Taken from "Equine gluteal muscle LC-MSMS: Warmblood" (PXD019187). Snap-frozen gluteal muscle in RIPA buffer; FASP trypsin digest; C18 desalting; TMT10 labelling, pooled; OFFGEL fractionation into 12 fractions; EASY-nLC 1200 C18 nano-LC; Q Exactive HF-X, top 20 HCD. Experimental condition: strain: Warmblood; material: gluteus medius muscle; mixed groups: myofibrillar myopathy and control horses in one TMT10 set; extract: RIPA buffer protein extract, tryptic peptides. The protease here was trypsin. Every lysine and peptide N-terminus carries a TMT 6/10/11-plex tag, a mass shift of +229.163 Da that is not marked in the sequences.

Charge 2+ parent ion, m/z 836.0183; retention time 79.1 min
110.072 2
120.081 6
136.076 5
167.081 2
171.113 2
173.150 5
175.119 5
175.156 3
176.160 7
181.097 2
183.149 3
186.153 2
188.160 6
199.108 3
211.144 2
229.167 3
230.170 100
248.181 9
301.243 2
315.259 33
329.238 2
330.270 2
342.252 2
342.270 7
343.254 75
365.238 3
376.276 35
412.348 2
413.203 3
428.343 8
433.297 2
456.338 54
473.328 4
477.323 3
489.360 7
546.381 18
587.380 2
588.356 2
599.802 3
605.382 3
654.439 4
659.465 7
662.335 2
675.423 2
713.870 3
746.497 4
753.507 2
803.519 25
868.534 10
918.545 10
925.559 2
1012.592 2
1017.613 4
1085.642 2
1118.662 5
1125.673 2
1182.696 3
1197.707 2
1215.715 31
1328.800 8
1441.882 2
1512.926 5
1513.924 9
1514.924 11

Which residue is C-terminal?
It is lysine (K).

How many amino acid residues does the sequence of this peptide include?
12 residues long.

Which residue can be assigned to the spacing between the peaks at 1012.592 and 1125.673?
That is a gap of 113.081, so it matches leucine or isoleucine (L/I) (residue mass 113.084).

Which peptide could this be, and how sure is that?
ILPTVDGSLGLK
Match probability: 99%

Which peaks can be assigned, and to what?
ion	m/z
internal-LG	171.11
internal-PT-H2O	181.10
internal-LP-CO	183.15
internal-PT	199.11
internal-LP	211.14
intact tag	230.17
a1	315.26
b1	343.25
y1	376.28
internal-PTVD	413.20
a2	428.34
b2	456.34
y2	489.36
y3	546.38
b4	654.44
y4	659.47
y5	746.50
b5	753.51
y6	803.52
b6	868.53
y7	918.55
b7	925.56
b8	1012.59
y8	1017.61
y9	1118.66
b9	1125.67
b10	1182.70
y10-H2O	1197.71
y10	1215.72
y11	1328.80

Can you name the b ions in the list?
b1, b2, b4, b5, b6, b7, b8, b9 and b10.

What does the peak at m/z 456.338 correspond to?
At m/z 456.338 the ion is b2, which denotes the first 2 residues (IL), charge 1+.